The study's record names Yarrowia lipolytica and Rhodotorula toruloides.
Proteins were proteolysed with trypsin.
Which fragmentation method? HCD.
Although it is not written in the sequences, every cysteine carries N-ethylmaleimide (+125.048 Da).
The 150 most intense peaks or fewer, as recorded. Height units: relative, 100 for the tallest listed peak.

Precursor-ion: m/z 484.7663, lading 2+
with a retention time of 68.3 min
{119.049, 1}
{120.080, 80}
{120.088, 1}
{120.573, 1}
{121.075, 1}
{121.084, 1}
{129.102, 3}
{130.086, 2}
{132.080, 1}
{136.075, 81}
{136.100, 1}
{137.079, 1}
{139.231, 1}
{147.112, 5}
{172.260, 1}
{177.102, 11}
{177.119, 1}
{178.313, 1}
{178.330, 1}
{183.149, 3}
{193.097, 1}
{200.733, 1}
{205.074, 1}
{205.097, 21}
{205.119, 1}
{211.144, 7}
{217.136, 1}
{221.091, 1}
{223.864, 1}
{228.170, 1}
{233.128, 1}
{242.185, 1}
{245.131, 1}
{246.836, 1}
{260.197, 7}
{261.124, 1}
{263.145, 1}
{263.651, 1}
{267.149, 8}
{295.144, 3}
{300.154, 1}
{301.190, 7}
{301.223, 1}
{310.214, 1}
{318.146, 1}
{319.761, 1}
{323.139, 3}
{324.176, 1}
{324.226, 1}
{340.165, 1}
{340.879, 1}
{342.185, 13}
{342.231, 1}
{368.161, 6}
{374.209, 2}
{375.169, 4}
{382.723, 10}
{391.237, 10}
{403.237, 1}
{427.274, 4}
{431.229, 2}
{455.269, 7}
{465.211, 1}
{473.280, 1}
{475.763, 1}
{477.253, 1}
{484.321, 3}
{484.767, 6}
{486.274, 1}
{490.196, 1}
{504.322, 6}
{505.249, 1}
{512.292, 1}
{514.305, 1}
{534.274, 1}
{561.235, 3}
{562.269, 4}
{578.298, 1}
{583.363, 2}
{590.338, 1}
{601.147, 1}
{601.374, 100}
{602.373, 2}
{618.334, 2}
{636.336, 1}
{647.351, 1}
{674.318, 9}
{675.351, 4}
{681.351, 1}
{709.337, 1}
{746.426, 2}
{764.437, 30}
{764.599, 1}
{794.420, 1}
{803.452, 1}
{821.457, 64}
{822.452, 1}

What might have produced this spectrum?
{"FGYPLMLK": "99%"}

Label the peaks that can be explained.
120.08 (immonium F), 129.10 (y1-H2O), 130.09 (y1-NH3), 136.08 (immonium Y), 137.08 (immonium Y iso1), 147.11 (y1), 177.10 (a2), 183.15 (int. PL-CO), 193.10 (int. GY-CO), 205.10 (b2), 211.14 (int. PL), 217.14 (int. LM-CO), 221.09 (int. GY), 233.13 (int. YP-CO), 242.19 (y2-H2O), 245.13 (int. LM), 260.20 (y2), 261.12 (int. YP), 301.19 (y5(2+)), 318.15 (int. GYP), 340.17 (a3), 342.19 (int. PLM), 368.16 (b3), 374.21 (y3-NH3), 382.72 (y6(2+)), 391.24 (y3), 431.23 (int. GYPL), 455.27 (int. PLML), 465.21 (b4), 475.76 (precursor-H2O(2+)), 484.77 (precursor(2+)), 504.32 (y4), 505.25 (int. YPLM), 578.30 (b5), 601.37 (y5), 602.37 (y5 iso1), 709.34 (b6), 764.44 (y6), 821.46 (y7)

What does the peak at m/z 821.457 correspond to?
m/z 821.457 is identified as y7, representing the last 7 residues (GYPLMLK), charge 1+.